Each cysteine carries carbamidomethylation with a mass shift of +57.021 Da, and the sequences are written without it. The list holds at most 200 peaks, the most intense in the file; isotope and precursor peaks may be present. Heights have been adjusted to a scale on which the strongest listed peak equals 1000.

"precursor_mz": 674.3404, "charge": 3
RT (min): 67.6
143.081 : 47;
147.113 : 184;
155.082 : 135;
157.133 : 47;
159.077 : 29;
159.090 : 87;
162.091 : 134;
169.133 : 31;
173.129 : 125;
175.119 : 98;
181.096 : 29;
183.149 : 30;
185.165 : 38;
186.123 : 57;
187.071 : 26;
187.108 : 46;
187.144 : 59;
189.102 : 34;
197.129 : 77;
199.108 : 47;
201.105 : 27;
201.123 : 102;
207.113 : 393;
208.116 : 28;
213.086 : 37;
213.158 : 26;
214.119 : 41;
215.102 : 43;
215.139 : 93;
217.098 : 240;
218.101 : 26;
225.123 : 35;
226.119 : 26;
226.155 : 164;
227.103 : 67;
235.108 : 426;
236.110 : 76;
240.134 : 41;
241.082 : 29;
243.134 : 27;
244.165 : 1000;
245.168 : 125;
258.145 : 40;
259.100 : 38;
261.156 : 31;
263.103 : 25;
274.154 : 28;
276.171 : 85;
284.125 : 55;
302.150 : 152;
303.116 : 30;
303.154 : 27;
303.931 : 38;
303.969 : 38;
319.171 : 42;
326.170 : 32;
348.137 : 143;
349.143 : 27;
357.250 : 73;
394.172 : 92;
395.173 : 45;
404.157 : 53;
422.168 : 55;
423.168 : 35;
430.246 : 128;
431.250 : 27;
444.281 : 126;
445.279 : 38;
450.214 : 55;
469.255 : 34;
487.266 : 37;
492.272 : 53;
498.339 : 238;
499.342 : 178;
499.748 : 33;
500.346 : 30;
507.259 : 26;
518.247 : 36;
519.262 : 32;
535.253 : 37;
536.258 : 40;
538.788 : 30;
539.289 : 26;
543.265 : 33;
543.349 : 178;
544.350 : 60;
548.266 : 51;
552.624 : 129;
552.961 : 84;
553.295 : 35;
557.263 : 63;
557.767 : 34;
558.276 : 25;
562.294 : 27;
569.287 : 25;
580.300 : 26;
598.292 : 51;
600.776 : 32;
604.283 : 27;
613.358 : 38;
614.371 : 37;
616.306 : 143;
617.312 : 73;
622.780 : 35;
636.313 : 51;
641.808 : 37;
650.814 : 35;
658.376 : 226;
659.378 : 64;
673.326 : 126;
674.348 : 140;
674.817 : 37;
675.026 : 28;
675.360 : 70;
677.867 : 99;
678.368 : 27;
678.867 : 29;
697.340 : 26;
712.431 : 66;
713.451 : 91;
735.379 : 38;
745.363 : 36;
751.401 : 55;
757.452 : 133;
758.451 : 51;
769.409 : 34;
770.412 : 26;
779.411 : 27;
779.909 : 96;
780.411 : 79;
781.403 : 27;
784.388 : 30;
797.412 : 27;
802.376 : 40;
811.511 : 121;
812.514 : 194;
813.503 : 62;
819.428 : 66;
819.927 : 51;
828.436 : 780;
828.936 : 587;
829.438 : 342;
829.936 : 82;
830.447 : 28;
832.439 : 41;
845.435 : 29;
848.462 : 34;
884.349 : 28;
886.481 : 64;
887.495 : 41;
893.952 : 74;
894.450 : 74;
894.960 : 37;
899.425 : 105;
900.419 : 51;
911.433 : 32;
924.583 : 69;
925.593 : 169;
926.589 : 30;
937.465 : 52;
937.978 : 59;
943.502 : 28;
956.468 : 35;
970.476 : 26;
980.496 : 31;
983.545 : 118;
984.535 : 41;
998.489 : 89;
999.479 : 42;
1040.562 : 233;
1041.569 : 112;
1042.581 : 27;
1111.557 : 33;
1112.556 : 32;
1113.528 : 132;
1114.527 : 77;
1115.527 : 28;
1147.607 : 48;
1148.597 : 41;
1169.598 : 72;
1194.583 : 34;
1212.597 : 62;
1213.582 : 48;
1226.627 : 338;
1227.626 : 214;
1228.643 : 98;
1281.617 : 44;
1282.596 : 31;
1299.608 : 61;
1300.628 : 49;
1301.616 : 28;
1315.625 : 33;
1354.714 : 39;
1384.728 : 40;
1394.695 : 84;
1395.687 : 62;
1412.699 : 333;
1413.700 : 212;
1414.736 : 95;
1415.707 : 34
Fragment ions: 244.17 y2, 828.44 y16(2+), 828.94 y16(2+) iso1, 235.11 b2, 207.11 a2, 829.44 y16(2+) iso2, 1226.63 y12, 217.10 b2-H2O, 1040.56 y10, 658.38 y6, 1227.63 y12 iso1, 147.11 y1, 543.35 y5, 226.16 y2-H2O, 302.15 internal-PGF, 348.14 b3-H2O, 616.31 internal-PGFKGE, 155.08 internal-PG, 757.45 y7, 552.62 y16(3+), 430.25 internal-PGFK, 444.28 y4, 245.17 y2 iso1, 173.13 internal-SL-CO, 983.55 y9, 1041.57 y10 iso1, 201.12 internal-SL, 677.87 y13(2+), 779.91 y15(2+), 276.17 internal-FK, 552.96 y16(3+) iso1, 829.94 y16(2+) iso3, 780.41 y15(2+) iso1, 236.11 b2 iso1, 894.45 y17(2+) iso1, 893.95 y17(2+), 357.25 y3, 617.31 internal-PGFKGE iso1, 1169.60 y11, 227.10 internal-PE, 819.43 y16-H2O(2+), 886.48 y8, 659.38 y6 iso1, 544.35 y5 iso1, 186.12 internal-KG, 751.40 y14(2+), 284.13 internal-EGP, 492.27 y9(2+), 937.47 y18(2+), 758.45 y7 iso1, 819.93 y16-H2O(2+) iso1, 199.11 internal-PE-CO, 187.11 internal-VS, 215.10 internal-VD, 1354.71 y13, 487.27 internal-PGFKG, 553.30 y16(3+) iso2, 326.17 internal-PEV, 678.87 y13(2+) iso2, 159.08 internal-GE-CO, 208.12 a2 iso1, 349.14 b3-H2O iso1, 303.15 internal-PGF iso1, 431.25 internal-PGFK iso1, 678.37 y13(2+) iso1, 1042.58 y10 iso2, 218.10 b2-H2O iso1, 187.07 internal-GE
Sequence: FSMPGFKGEGPEVDVSLPK (99%)
Modified residues: none
Molecular formula: C92H141N21O28S
Calculated mass: 2019.9976 Da
Mass error: +0.9 ppm
Share of listed intensity explained: 56%
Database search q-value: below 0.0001
Residues whose order the peaks leave open: none
Further peaks fit a co-eluting peptide: SGGGYIVVDPILR [z=2] - 175.12 y1, 422.17 b5, 498.34 y4, 535.25 b6, 712.43 y6, 924.58 y8

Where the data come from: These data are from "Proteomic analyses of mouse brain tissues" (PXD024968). Organism of origin: Mus musculus. Protein digestion was performed with trypsin. Fragmentation by HCD; spectra measured on Q Exactive HF.